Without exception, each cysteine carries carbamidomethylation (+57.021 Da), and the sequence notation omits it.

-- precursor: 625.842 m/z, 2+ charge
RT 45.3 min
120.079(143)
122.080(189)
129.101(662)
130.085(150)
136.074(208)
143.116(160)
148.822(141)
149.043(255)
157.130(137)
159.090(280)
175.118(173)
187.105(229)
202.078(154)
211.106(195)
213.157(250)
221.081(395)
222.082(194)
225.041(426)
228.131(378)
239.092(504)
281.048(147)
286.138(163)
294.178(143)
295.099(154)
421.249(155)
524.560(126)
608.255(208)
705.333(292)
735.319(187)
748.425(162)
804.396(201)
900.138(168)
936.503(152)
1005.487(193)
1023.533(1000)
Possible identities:
#1 VQSSTVEVFVR, probability 99%
Modified residues: none
Formula: C55H91N15O18
Calculated monoisotopic mass: 1249.6667 Da
Backbone bonds with an ion: 5 of 10
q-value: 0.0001
Source protein: FT-interacting protein 1 (FTIP1, Q9FL59)
Peak labels:
175.118 y1
421.249 y3
748.425 y6
936.503 y8
1023.533 y9
228.131 b2
211.106 b2-NH3
120.079 imm(F)

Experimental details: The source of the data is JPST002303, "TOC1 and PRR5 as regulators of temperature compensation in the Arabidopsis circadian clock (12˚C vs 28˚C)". This sample is of Arabidopsis thaliana origin. The peptides result from digestion with trypsin. For these measurements the instrument was Orbitrap Exploris 480 and fragmentation was done by HCD.